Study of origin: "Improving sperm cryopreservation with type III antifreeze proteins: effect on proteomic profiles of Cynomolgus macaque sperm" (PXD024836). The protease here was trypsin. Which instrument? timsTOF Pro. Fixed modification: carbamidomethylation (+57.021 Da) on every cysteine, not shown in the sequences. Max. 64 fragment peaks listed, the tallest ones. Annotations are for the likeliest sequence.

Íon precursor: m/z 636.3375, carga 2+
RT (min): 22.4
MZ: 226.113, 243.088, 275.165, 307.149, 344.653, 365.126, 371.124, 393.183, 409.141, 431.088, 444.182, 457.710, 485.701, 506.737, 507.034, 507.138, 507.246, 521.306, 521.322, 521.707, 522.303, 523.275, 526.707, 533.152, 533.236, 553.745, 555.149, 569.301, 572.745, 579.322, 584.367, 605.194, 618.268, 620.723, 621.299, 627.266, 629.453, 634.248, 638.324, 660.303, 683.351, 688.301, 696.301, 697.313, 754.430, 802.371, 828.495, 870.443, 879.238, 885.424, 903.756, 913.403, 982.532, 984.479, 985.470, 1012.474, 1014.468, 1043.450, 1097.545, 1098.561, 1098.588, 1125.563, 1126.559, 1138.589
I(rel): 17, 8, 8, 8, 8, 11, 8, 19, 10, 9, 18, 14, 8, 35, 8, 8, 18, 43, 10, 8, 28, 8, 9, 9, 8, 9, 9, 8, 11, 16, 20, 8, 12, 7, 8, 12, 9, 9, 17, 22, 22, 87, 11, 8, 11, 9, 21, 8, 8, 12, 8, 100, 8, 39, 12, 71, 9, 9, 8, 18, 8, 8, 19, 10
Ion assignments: 584.37 y5+, 828.50 y7+ +PF, 521.31 y9++ +GR, 444.18 b4+, 688.30 b6+ +PF, 344.65 b6++, 393.18 b7++ +P, 913.40 b8+ +Q, 1012.47 b9+ +V, 506.74 b9++, 1125.56 b10+ +I, 660.30 a6+, 984.48 a9+, 569.30 int. PFPQV
Putative IDs:
1. DDGRPFPQVIK (0.99)
Modifications: none
Monoisotopic mass: 1270.6670 Da
Precursor error: -5.1 ppm
Matched intensity: 48%
Cleavages seen: 7 of 10
Cleavage: one end was not made by the enzyme
Order not fixed by the main ion series: G3-R4, P5-F6